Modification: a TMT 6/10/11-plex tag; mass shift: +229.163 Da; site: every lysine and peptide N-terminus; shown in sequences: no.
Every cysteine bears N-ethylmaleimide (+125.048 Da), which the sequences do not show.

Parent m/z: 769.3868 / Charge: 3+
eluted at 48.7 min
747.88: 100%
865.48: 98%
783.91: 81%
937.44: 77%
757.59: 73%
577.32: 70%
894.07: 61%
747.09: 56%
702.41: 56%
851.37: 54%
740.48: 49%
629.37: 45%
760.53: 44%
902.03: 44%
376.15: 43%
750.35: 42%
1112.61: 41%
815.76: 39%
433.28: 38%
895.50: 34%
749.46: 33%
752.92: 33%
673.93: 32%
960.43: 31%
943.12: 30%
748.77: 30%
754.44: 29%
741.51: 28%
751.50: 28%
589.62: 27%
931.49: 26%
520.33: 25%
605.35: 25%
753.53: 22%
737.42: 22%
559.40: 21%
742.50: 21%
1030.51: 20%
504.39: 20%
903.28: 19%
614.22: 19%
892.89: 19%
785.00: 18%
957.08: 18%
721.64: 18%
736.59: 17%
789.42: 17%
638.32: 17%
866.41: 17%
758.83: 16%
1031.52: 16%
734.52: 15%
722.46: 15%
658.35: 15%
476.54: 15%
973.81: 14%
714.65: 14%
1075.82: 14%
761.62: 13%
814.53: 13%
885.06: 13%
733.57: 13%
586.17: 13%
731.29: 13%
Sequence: SSCVSLGESAAGYYGSGK
Probability correct: 99%
Modified residues: only the fixed ones | Formula: C94[13C]8H158N22[15N]2O34S | Precursor mass error: +3.6 ppm | Cleavages seen: 9 of 17 | Species: Mus musculus | Stretches of unproven order: S1-V4, S5-L6, G7-A10, G17-K18
What each peak is:
747.88: 100% ?
865.48: 98% b14++
783.91: 81% b13++
937.44: 77% b16++
757.59: 73% ?
577.32: 70% y4
894.07: 61% b15++
747.09: 56% ?
702.41: 56% b12++
851.37: 54% ?
740.48: 49% y5
629.37: 45% b10-H2O++
760.53: 44% ?
902.03: 44% ?
376.15: 43% y1 or a2
750.35: 42% ?
1112.61: 41% ?
815.76: 39% ?
433.28: 38% y2
895.50: 34% ?
749.46: 33% ?
752.92: 33% ?
673.93: 32% b11++
960.43: 31% y7
943.12: 30% ?
748.77: 30% ?
754.44: 29% ?
741.51: 28% y5 13C
751.50: 28% ?
589.62: 27% ?
931.49: 26% b6
520.33: 25% y3
605.35: 25% ?
753.53: 22% ?
737.42: 22% ?
559.40: 21% b8++ or y4-H2O
742.50: 21% ?
1030.51: 20% ?
504.39: 20% ?
903.28: 19% ?
614.22: 19% b3-H2O
892.89: 19% ?
785.00: 18% ?
957.08: 18% b17-H2O++
721.64: 18% ?
736.59: 17% ?
789.42: 17% ?
638.32: 17% b10++
866.41: 17% ?
758.83: 16% ?
1031.52: 16% y8
734.52: 15% ?
722.46: 15% ?
658.35: 15% ?
476.54: 15% ?
973.81: 14% ?
714.65: 14% ?
1075.82: 14% ?
761.62: 13% ?
814.53: 13% ?
885.06: 13% b15-H2O++
733.57: 13% ?
586.17: 13% ?
731.29: 13% b4

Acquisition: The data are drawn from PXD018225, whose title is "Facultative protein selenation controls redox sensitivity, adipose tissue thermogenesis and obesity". The sample was taken from Mus musculus. enzyme=trypsin. The instrument in this experiment was LTQ Orbitrap Velos; ions were fragmented by CID. Fragment tolerance: 0.5 m/z.